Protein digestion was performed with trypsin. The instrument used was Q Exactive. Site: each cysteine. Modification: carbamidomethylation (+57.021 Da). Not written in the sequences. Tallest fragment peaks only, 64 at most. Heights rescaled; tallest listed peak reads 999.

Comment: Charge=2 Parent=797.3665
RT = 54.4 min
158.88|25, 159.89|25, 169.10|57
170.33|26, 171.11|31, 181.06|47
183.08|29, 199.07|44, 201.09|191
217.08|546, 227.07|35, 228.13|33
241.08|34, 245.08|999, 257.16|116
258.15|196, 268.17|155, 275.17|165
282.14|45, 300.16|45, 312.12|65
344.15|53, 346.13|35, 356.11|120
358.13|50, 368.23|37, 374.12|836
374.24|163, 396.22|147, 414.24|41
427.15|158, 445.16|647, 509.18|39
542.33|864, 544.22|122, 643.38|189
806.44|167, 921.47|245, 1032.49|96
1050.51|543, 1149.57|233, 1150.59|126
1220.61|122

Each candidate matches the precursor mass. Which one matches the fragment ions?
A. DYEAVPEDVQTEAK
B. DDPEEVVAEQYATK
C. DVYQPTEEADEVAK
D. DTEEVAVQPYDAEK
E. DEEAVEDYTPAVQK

Choice E, DEEAVEDYTPAVQK. Matched ions (b and y): 0 for A, 0 for B, 0 for C, 2 for D and 13 for E.

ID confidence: 99%
Fragment ions: internal PA = 169.10 | internal AV = 171.11 | internal EA-H2O = 183.08 | internal EA = 201.09 | a2 = 217.08 | b2-H2O = 227.07 | internal VQ = 228.13 | b2 = 245.08 | y2-H2O = 257.16 | y2-NH3 = 258.15 | internal PAV = 268.17 | y2 = 275.17 | internal EAV-H2O = 282.14 | internal EAV = 300.16 | internal VED = 344.15 | b3-H2O = 356.11 | b3 = 374.12 | y3 = 374.24 | internal PAVQ = 396.22 | b4-H2O = 427.15 | b4 = 445.16 | y5 = 542.33 | b5 = 544.22 | y6 = 643.38 | y7 = 806.44 | y8 = 921.47 | y9-H2O = 1032.49 | y9 = 1050.51 | y10 = 1149.57 | y11 = 1220.61